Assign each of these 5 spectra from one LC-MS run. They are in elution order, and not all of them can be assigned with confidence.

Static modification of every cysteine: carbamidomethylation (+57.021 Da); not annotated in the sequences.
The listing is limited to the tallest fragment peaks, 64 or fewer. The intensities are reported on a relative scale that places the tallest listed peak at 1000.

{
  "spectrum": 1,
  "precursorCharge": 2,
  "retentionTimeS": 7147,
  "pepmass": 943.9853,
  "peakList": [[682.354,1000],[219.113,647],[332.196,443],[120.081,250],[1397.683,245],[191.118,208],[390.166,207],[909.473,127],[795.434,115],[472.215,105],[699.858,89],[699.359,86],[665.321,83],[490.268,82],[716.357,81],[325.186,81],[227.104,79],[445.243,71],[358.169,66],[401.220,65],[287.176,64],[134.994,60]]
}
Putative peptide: AFLASPEYVNLPINGN(-nh3)GK (60%); or AFLASPEYVNLPIN(-nh3)GNGK (10%); or anything else (30%)
Observed mass: 1885.956 Da
Labelled peaks, taking the likeliest candidate:
y4+	358.169
y5+	472.215
y7+	682.354
y8+	795.434
y9+	909.473
y13+	1397.683
y13++	699.359
b2+	219.113
b3+	332.196
b5+	490.268
b7+	716.357
y7-NH3+	665.321
a2+	191.118
internal PE	227.104
internal NLP	325.186
internal PEY	390.166
imm F	120.081
y13++ M+1	699.858

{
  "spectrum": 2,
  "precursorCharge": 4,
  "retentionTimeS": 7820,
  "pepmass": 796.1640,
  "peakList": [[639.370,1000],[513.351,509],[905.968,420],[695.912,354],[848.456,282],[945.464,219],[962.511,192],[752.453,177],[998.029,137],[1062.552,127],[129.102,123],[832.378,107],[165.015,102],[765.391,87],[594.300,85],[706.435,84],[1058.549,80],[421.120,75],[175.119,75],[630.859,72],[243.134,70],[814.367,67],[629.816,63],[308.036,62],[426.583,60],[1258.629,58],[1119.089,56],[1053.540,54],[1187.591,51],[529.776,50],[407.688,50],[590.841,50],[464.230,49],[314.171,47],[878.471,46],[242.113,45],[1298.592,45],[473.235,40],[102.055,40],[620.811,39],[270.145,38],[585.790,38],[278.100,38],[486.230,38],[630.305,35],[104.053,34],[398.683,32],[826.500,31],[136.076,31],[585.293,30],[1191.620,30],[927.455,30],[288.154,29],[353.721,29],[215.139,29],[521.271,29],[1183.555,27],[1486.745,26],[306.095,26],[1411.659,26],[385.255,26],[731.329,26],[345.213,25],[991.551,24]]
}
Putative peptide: IHEAAVQELRQRHGQALGELAEQLEQ(deam)AR (35%); or IHEAAVQELRQRHGQALGELAEQ(deam)LEQAR (20%); or anything else (45%)
Observed mass: 3180.627 Da
Labelled peaks, taking the likeliest candidate:
y1+	175.119
y8+	945.464
y8++	473.235
y9+	1058.549
y9++	529.776
y10+	1187.591
y10++	594.300
b18++	998.029
b19++	1062.552
b20++	1119.089
y4-H2O+	486.230
y8-H2O+	927.455
y8-H2O++	464.230
y9-NH3++	521.271
y10-H2O++	585.293
y10-NH3++	585.790
b19-H2O++	1053.540
imm E	102.055

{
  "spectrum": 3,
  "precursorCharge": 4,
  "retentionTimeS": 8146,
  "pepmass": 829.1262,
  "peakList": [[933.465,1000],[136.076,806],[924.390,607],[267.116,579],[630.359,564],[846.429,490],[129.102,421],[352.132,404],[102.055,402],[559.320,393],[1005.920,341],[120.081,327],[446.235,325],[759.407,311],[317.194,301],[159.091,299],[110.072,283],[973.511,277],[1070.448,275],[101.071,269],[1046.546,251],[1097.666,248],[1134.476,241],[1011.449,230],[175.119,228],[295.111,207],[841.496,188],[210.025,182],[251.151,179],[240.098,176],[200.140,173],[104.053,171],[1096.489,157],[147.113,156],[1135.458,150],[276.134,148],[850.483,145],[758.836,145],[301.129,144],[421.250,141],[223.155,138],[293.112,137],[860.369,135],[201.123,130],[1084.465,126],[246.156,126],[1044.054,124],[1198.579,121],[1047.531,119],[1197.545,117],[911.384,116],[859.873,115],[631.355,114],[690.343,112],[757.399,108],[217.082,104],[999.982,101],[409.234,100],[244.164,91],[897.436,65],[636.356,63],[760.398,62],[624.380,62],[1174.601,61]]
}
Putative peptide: AKVDEFPLCGHM(diox)VSDEYEQLSSEALEAAR (80%); or anything else (20%)
Observed mass: 3312.476 Da
Labelled peaks:
y1+	175.119
y2+	246.156
y3+	317.194
y4+	446.235
y5+	559.320
y6+	630.359
y7+	759.407
y8+	846.429
y9+	933.465
y10+	1046.546
y11+	1174.601
b2+	200.140
b6+	690.343
b13++	758.836
b15++	859.873
b16++	924.390
b17++	1005.920
b18++	1070.448
b19++	1134.476
internal LS	201.123
internal SE	217.082
internal EY	293.112
imm Q	101.071
imm E	102.055
imm M	104.053
imm H	110.072
imm F	120.081
imm Y	136.076
b15++ M+1	860.369

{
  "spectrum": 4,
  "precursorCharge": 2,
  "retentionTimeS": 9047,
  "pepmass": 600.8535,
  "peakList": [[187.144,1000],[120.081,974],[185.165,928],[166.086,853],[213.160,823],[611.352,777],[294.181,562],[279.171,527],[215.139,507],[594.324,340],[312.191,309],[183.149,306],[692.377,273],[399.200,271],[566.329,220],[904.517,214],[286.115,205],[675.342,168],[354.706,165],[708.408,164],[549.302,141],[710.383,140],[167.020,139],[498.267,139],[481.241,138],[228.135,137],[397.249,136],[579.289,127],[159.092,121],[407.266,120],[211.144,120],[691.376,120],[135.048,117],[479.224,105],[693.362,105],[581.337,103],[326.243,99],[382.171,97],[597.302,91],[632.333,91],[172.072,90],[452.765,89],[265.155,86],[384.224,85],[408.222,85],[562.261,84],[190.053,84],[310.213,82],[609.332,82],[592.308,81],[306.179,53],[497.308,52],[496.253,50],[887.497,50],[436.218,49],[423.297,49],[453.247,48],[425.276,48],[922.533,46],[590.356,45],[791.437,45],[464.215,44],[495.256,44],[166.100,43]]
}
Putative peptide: LVINGNPITIF (99%)
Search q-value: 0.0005
Source protein: Glyceraldehyde-3-phosphate dehydrogenase (GAPDH, P04406)
Location: 67-77
Observed mass: 1199.692 Da
Residues whose order the peaks leave open: L1-V2, N4-G5, I8-T9
Labelled peaks:
y1+	166.086
y2+	279.171
y5+	590.356
b2+	213.160
b3+	326.243
b5+	497.308
b6+	611.352
b7+	708.408
b9+	922.533
b6-NH3+	594.324
b7-NH3+	691.376
a2+	185.165
internal NG	172.072
internal PI-CO	183.149
internal IT-CO	187.144
internal PI	211.144
internal IT	215.139
internal IN	228.135
internal NGN	286.115
internal PIT-H2O	294.181
internal PIT	312.191
internal VING	384.224
internal INGN	399.200
internal PITI	425.276
imm F	120.081

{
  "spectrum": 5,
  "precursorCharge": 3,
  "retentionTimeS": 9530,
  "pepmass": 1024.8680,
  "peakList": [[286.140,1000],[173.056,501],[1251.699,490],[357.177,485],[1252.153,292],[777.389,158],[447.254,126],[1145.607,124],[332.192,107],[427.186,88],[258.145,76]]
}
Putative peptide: (carb)-ELASQPDVDGFLVGGASLKPEFVDIINAK (40%); or anything else (60%)
Observed mass: 3071.582 Da
Labelled peaks:
y3+	332.192
b1+	173.056
b2+	286.140
b3+	357.177
a2+	258.145
internal PDVD	427.186

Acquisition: The sample originates from Homo sapiens. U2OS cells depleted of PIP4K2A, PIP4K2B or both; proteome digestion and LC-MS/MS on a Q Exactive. Sample conditions: strain: U2OS; material: cells. Protein cleavage by trypsin. The instrument used was Q Exactive.